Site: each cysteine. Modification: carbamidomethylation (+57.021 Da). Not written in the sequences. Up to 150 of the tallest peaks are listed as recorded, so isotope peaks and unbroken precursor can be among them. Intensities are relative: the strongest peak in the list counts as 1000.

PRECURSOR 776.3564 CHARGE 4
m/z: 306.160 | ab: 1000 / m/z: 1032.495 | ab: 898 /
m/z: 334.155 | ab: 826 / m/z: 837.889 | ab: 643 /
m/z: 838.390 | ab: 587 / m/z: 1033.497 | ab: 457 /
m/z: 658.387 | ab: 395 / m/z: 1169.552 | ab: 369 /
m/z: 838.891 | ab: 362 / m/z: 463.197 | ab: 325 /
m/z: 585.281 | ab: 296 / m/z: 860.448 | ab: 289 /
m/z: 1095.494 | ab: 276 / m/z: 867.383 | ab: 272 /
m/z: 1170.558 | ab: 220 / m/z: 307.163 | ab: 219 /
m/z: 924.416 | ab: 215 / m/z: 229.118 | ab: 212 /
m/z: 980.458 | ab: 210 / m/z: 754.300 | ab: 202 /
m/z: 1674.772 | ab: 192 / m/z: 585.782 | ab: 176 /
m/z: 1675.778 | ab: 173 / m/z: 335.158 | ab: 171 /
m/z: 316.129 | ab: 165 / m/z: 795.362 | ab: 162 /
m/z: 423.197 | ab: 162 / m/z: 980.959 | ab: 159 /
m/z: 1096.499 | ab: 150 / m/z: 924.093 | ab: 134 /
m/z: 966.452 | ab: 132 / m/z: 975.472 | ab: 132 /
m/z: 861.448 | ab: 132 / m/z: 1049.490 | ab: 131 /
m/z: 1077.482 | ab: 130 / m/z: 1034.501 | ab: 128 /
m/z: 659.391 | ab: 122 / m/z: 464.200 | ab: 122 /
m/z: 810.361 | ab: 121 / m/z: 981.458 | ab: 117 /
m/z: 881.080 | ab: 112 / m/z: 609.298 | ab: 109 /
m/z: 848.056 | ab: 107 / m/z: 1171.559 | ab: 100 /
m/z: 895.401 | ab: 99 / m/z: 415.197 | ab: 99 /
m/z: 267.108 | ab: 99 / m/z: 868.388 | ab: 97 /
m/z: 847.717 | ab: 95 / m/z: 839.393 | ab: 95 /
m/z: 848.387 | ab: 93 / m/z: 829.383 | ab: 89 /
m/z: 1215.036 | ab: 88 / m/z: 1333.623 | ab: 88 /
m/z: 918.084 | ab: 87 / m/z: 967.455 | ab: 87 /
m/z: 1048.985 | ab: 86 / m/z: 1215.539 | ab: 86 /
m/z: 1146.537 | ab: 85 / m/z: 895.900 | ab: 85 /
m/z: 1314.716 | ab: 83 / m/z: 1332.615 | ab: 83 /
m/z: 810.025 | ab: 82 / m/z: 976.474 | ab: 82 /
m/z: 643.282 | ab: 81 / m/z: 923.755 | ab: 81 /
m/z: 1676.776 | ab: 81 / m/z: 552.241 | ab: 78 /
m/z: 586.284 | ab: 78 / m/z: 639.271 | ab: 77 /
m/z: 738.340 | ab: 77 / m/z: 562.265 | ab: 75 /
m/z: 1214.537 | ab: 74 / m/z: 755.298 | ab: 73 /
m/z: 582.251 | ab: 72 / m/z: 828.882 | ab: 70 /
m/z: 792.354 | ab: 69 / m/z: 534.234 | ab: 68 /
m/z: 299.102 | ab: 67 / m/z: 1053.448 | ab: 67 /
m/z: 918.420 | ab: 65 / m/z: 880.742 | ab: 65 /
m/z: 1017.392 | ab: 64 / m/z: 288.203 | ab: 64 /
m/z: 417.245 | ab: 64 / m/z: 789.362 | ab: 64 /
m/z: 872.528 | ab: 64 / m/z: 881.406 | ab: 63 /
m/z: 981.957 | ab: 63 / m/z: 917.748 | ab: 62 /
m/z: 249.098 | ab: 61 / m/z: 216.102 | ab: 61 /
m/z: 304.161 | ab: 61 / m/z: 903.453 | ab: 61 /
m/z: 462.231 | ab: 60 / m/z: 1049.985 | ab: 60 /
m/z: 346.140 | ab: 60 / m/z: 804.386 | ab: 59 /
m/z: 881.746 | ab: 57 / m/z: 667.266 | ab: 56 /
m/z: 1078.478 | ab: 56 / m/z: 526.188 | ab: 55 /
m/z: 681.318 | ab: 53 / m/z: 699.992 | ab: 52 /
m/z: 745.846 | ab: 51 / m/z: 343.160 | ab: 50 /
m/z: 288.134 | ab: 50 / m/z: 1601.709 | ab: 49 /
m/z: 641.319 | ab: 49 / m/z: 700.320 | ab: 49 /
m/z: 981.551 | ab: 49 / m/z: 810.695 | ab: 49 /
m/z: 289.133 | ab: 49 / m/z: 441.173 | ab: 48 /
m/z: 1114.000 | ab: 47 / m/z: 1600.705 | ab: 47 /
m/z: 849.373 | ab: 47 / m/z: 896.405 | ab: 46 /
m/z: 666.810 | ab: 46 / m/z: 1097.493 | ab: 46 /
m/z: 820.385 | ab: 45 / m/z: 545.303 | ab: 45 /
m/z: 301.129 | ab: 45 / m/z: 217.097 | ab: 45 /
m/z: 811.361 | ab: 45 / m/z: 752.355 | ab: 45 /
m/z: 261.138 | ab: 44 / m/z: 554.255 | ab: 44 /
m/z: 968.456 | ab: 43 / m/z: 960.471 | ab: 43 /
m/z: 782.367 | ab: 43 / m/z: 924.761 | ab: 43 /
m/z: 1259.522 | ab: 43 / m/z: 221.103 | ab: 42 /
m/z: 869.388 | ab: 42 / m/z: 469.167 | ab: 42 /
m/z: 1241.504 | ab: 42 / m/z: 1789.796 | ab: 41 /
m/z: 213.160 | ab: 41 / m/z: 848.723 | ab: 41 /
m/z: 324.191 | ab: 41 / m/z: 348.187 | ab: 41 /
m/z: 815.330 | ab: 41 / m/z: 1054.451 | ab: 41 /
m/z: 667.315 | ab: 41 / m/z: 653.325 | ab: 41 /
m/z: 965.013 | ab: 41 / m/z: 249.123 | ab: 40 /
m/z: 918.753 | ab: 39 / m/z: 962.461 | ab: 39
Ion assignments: 304.161 = y2+, 417.245 = y3+, 545.303 = y4+, 658.387 = y5+, 860.448 = y7+, 975.472 = y8+, 1032.495 = y9+, 1169.552 = y10+, 585.281 = y10++, 1332.615 = y11+, 666.810 = y11++, 745.846 = y13++, 789.362 = y14++, 1674.772 = y15+, 837.889 = y15++, 1789.796 = y16+, 895.401 = y16++, 980.458 = y18++, 1048.985 = y19++, 1214.537 = y22++, 810.025 = y22+++, 847.717 = y23+++, 880.742 = y24+++, 923.755 = y25+++, 334.155 = b2+, 463.197 = b3+, 562.265 = b4+, 828.882 = y15-H2O++, 829.383 = y15-NH3++, 306.160 = a2+, 213.160 = internal VI, 229.118 = internal EV, 249.098 = internal EH-H2O, 267.108 = internal EH, 288.134 = internal WE-CO, 301.129 = internal YH, 316.129 = internal WE, 343.160 = internal PSGT, 415.197 = internal WEV, 423.197 = internal HGID, 469.167 = internal SDEH, 643.282 = internal PSGTYH, 307.163 = a2+ M+1, 335.158 = b2+ M+1, 464.200 = b3+ M+1, 585.782 = y10++ M+1, 586.284 = y10++ M+2, 659.391 = y5+ M+1, 667.315 = y11++ M+1, 810.361 = y22+++ M+1, 810.695 = y22+++ M+2, 838.390 = y15++ M+1, 838.891 = y15++ M+2, 839.393 = y15++ M+3, 848.056 = y23+++ M+1, 848.387 = y23+++ M+2, 848.723 = y23+++ M+3, 861.448 = y7+ M+1, 881.080 = y24+++ M+1, 881.406 = y24+++ M+2, 881.746 = y24+++ M+3, 895.900 = y16++ M+1, 896.405 = y16++ M+2, 924.093 = y25+++ M+1, 976.474 = y8+ M+1, 980.959 = y18++ M+1, 981.458 = y18++ M+2, 981.957 = y18++ M+3, 1033.497 = y9+ M+1, 1034.501 = y9+ M+2, 1049.490 = y19++ M+1, 1049.985 = y19++ M+2, 1170.558 = y10+ M+1, 1171.559 = y10+ M+2, 1215.036 = y22++ M+1, 1215.539 = y22++ M+2, 1333.623 = y11+ M+1, 1675.778 = y15+ M+1, 1676.776 = y15+ M+2
Candidate: FWEVISDEHGIDPSGTYHGDSDLQLER 99%
Modifications: none
Calculated monoisotopic mass: 3101.4003 Da
Precursor mass error: -1.2 ppm
Intensity explained: 72%
Cleavages seen: 19 of 26
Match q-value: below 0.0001
From protein: Tubulin beta chain (LOC127358825, A0A8P4GGI8)
Residues: 20-46
Organism: Dicentrarchus labrax
Observed mass: 3101.396 Da
Order not shown by the fragments: F1-W2, S6-E8, G10-I11, G15-T16, S21-D22, E26-R27
Probable co-eluting peptide: AFVHWYVGEGMEEGEFSEAR (3+), giving 462.231 = y4+, 609.298 = y5+, 641.319 = b5+, 738.340 = y6+, 795.362 = y7+, 804.386 = b6+, 903.453 = b7+, 960.471 = b8+, 1053.448 = y9+, 1146.537 = b10+, 1241.504 = y11+

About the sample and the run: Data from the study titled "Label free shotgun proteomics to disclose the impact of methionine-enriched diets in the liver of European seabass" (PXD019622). Biological source: Dicentrarchus labrax. Recorded for this sample: material: liver; time: 85 days of feeding. Peptides were generated by digestion with trypsin. The spectra were recorded on Q Exactive.